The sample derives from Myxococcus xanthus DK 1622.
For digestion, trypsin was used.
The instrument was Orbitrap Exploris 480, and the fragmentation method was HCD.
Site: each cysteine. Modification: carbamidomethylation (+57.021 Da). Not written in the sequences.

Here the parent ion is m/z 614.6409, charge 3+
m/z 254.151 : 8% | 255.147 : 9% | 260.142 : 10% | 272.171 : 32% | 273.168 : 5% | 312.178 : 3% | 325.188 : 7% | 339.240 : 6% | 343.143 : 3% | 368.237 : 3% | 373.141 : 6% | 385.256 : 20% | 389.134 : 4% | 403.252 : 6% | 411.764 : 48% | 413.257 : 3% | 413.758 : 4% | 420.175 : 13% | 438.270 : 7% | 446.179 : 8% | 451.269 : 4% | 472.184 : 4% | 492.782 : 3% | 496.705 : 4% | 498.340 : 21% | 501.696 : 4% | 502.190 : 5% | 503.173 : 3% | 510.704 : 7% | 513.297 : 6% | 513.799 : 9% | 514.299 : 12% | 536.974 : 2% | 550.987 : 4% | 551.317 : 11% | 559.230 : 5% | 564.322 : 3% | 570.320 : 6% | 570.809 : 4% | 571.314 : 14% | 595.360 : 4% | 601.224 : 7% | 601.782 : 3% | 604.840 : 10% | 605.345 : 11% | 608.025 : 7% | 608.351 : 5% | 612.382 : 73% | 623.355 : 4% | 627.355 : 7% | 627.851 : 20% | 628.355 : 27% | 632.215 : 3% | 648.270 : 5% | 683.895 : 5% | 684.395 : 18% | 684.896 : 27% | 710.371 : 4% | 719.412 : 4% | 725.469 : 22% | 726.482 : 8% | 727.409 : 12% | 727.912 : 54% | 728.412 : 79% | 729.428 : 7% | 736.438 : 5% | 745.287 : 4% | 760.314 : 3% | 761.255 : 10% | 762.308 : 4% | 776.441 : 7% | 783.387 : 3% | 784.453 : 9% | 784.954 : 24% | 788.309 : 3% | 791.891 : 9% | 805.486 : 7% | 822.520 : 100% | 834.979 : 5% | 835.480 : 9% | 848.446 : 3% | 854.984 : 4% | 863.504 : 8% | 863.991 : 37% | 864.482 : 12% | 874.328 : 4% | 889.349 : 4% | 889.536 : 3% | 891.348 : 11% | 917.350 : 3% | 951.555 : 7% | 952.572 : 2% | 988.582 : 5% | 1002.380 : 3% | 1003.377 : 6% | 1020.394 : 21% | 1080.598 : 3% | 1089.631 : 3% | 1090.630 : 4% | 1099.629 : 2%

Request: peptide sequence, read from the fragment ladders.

The 3+ precursor at m/z 614.6409 corresponds to a neutral mass of 1840.901 Da.

From the C-terminus, the y series, with water plus one proton (19.018) as its origin:
y2 272.171: +253.153 = perhaps P + R (order unknown)
y3 385.256: +113.085 = L/I
y4 498.340: +113.084 = L/I
y5 612.382: +114.042 = N
y6 725.469: +113.087 = L/I
y7 822.520: +97.051 = P
y8 951.555: +129.035 = E
y9 1080.598: +129.043 = E
From the last y ion to the whole peptide (MH+): 761.31 = a stretch of undetermined residues

For the b series, read from the N-terminus and start from a proton (1.007):
b2 260.142: +259.135 = perhaps K + M (order unknown)
b3 420.175: +160.033 = C(+57.02)
b5 648.270: +228.095 = perhaps D + L/I, or E + V, or M + P, or N + N (order unknown)
b6 762.308: +114.038 = N
b7 891.348: +129.040 = E
b8 1020.394: +129.046 = E

Combined: [gap 259.135]C[gap 228.095]NEEPLNLL[gap 253.153]. These steps give only the mass of each gap. Read L as L or I.

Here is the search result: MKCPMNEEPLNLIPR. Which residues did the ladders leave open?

MK weighs 259.135, for the gap of 259.135.
PM weighs 228.093, for the gap of 228.095.
PR weighs 253.154, for the gap of 253.153.
Total: 1840.900 Da calculated, 1840.901 Da from the precursor.

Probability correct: 0.99
Fragment annotation: 822.520: y(7) | 612.382: y(5) | 411.764: y(7)++ | 272.171: y(2) | 725.469: y(6) | 1020.394: b(8) | 498.340: y(4) | 385.256: y(3) | 420.175: b(3) | 891.348: b(7) | 260.142: b(2) | 791.891: y(13)++ | 255.147: y(2)-NH3 | 446.179: b(7)++ | 325.188: internal PLN | 951.555: y(8) | 510.704: b(8)++ | 438.270: internal PLNL | 805.486: y(7)-NH3 | 1003.377: b(8)-NH3 | 373.141: b(6)-NH3++ | 403.252: y(7)-NH3++ | 648.270: b(5) | 559.230: b(9)++ | 502.190: b(8)-NH3++ | 762.308: b(6) | 389.134: internal CPM | 595.360: y(5)-NH3 | 745.287: b(6)-NH3 | 472.184: internal PMNE | 501.696: b(8)-H2O++ | 874.328: b(7)-NH3 | 503.173: internal CPMN | 343.143: internal PMN | 1080.598: y(9) | 783.387: y(13)-NH3++ | 1002.380: b(8)-H2O